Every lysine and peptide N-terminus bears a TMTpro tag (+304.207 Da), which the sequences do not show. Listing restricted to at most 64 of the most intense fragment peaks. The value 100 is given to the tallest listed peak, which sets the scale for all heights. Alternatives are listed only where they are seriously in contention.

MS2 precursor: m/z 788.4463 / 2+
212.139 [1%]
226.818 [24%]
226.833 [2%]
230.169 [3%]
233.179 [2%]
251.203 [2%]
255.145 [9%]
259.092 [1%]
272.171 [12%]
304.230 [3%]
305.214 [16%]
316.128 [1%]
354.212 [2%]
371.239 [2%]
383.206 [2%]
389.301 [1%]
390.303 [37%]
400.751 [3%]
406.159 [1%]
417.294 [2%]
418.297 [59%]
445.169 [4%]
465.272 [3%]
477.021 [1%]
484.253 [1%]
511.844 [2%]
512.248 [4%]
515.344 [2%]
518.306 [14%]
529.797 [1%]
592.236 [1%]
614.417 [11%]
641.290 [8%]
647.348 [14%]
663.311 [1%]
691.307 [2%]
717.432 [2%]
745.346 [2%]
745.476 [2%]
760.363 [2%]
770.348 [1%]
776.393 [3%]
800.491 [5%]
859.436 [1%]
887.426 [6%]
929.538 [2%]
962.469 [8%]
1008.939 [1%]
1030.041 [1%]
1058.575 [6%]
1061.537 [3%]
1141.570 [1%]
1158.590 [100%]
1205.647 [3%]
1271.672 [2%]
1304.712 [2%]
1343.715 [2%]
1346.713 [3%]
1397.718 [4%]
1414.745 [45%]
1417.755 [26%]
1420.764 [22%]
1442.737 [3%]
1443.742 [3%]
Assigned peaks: {"y2 +PR": 272.171, "y3 +V": 371.239, "y4 +F": 518.306, "y5 +E": 647.348, "y6 +E": 776.393, "y7 +W": 962.469, "y8 +V": 1061.537, "y9 +P": 1158.590, "b1 +I": 418.297, "b2 +P": 515.344, "b3 +V": 614.417, "b4 +W": 800.491, "b5 +E": 929.538, "b6 +E": 1058.575, "b7 +F": 1205.647, "b8 +V": 1304.712, "y2-NH3": 255.145, "y3-NH3": 354.212, "y9-NH3": 1141.570, "a1": 390.303, "EE internal": 259.092, "WE internal": 316.128, "PVW internal": 383.206, "EEF internal": 406.159, "WEE internal": 445.169, "PVWE internal": 512.248, "WEEF internal": 592.236, "PVWEE internal": 641.290, "intact tag": 305.214}
Best candidate: IPVWEEFVPR 0.99
Elemental formula: C70[13C]7H115N15[15N]2O18; Theoretical neutral mass: 1574.8782 Da; Error: -0.1 ppm; Matched intensity: 64%; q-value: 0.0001

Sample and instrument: Digestion: trypsin. The mass spectrometer was Orbitrap Fusion Lumos.